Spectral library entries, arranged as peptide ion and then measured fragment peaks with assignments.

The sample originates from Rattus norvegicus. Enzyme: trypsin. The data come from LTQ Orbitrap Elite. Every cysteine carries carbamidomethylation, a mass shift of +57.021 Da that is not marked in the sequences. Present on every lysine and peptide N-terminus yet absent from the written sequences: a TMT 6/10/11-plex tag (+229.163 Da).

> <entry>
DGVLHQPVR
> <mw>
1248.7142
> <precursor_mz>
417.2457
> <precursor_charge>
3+
#MZ	Height %	ion
101.071	7.6	imm(Q)
102.055	4.0
102.125	3.7
102.129	2.5
105.415	2.0
107.167	1.8
110.068	3.4
110.071	100.0	imm(H)
112.087	3.0	imm(R-NH3)
115.087	3.5
116.071	3.9
120.081	6.4
136.076	4.6
155.093	8.6
158.093	7.6	y1-NH3
166.062	3.2
169.134	2.9	int. PV-CO
175.119	38.6	y1
176.160	2.2
188.160	3.8
197.129	3.6	int. PV
209.092	3.0
230.170	37.2	intact tag
234.126	2.3
241.148	3.1
246.157	3.8
247.197	3.8
248.181	11.5
249.099	3.4
266.125	5.2	int. HQ
274.188	5.6	y2
276.659	3.0
301.165	5.7
301.209	4.7
315.260	3.1
317.204	5.1	a1
318.684	3.5	y5 2+
322.189	3.4
329.239	3.0
345.197	8.5	b1
346.976	5.1
353.231	5.1	y3-H2O
354.213	7.7	y3-NH3
358.268	2.3
367.229	7.0
371.241	46.1	y3
374.225	2.9	a2
376.219	3.5	b5 2+
376.276	16.2
384.734	4.1
385.758	24.4
390.747	6.7
395.254	65.1
399.714	4.9
400.277	6.9
402.219	21.5	b2
415.222	2.3
429.088	8.5
444.275	2.8
444.306	35.4
444.460	2.5
444.611	6.5
470.735	11.2
473.296	28.6	a3
473.332	10.9
477.798	3.8
481.289	7.7	y4-H2O
482.271	11.7	y4-NH3
487.312	3.9
488.745	9.1
489.705	3.6
499.299	21.0	y4
501.287	62.7	b3
513.314	7.5
513.814	10.9
514.816	12.6
519.307	2.8
529.318	9.5
544.370	3.1
544.867	3.5
545.371	6.3
545.817	3.3
546.317	4.5
546.372	7.2
546.867	5.3
584.369	4.3
586.376	9.5	a4
586.418	2.9
589.324	3.2
591.688	2.9
614.371	42.4	b4
636.358	13.0	y5
675.441	3.6
931.603	3.6
Reliability: 99%

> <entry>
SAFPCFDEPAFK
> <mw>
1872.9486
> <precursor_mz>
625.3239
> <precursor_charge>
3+
#MZ	Height %	ion
101.071	4.4
102.055	9.8	imm(E)
102.159	5.2
110.071	20.8
115.087	7.4
120.081	75.2	imm(F)
133.043	5.1	imm(C(cam))
136.076	4.4
141.102	14.6	int. PA-CO
149.045	14.2
150.045	5.7
159.092	6.4
167.056	6.9
167.082	5.8
169.097	12.3	int. PA
173.150	5.6
175.119	12.5
188.160	4.5
221.084	22.1
225.043	18.1
230.096	9.1	int. PC-CO
230.170	51.7	intact tag
239.095	14.3
245.078	8.0	int. DE
258.092	10.0	int. PC
263.103	6.9	int. FD
295.105	6.9
299.063	7.9
317.204	7.3	b1
329.240	6.7
346.223	7.3	y4 2+
360.245	3.8	a2
370.124	5.1
376.276	52.6	y1
388.239	36.5	b2
418.234	5.5
423.135	4.4	int. CFD
429.091	8.5
447.317	4.5
489.364	6.9
507.311	17.9	a3
520.187	15.6	int. PCFD
523.344	43.6	y2
535.307	100.0	b3
575.289	6.4
581.290	4.9
583.815	4.1
593.384	3.9
594.381	33.5	y3
602.451	9.0
621.789	4.6
646.346	10.9
668.638	4.2
688.373	4.4
691.434	48.8	y4
701.381	12.0
759.439	5.6
764.406	9.1
768.387	5.1
792.389	16.2	b5
820.483	4.7	y5
950.508	4.4
957.971	3.8
1054.511	14.2
1089.671	4.7
1090.682	6.4
1091.677	8.8
1092.683	12.3
1183.556	5.0
1473.868	3.7
1535.938	4.4
1725.096	4.5
1845.669	4.7
Reliability: 99%

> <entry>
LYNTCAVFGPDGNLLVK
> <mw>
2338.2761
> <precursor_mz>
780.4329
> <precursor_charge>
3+
#MZ	Height %	ion
102.045	5.0
102.051	9.5
102.118	8.8
102.142	4.9
102.146	5.0
105.730	5.2
118.019	5.3
119.383	5.8
120.081	57.0	imm(F)
133.043	25.1	imm(C(cam))
146.096	6.0
147.225	5.5
155.082	15.2
161.826	5.5
161.982	5.5
175.119	21.1
175.849	5.9
213.087	16.9
229.628	5.6
229.688	6.1
230.170	66.0	intact tag
256.683	7.3
259.181	12.4
263.139	42.6
270.108	20.6	int. GPD
285.156	10.2	int. GNL
294.967	8.0
300.900	6.6
315.259	8.6	a1
327.130	9.1	int. GPDG
343.255	16.1	b1
367.126	8.5
376.276	88.0	y1
384.153	14.8	int. PDGN
386.713	35.0
406.162	6.1
406.271	7.9
429.089	20.4
431.238	10.0
435.272	13.5
441.175	7.7
469.242	9.6
475.344	100.0	y2
497.236	9.5	int. PDGNL
506.316	23.1	b2
519.223	6.1
523.347	6.7
526.266	9.1
537.236	8.2
571.218	7.7
588.429	87.1	y3
615.371	14.4
620.366	14.7	b3
658.413	6.2
686.408	13.3
701.511	25.0	y4
713.480	12.4
721.412	21.6	b4
747.894	46.0
748.393	76.9
769.635	7.2
790.439	13.5
853.456	15.7
861.472	11.2
862.463	8.1
863.452	14.3
872.583	8.7	y6
880.468	7.4
881.440	30.4	b5
924.496	12.2
952.476	85.4	b6
953.493	18.2
1001.607	7.3
1023.564	13.3
1051.545	55.0	b7
1084.679	17.5
1141.702	12.8
1170.632	8.4
1175.616	7.9
1198.639	16.2
1255.669	10.8
1338.677	9.7
1339.679	12.0
1798.827	7.3
Reliability: 99%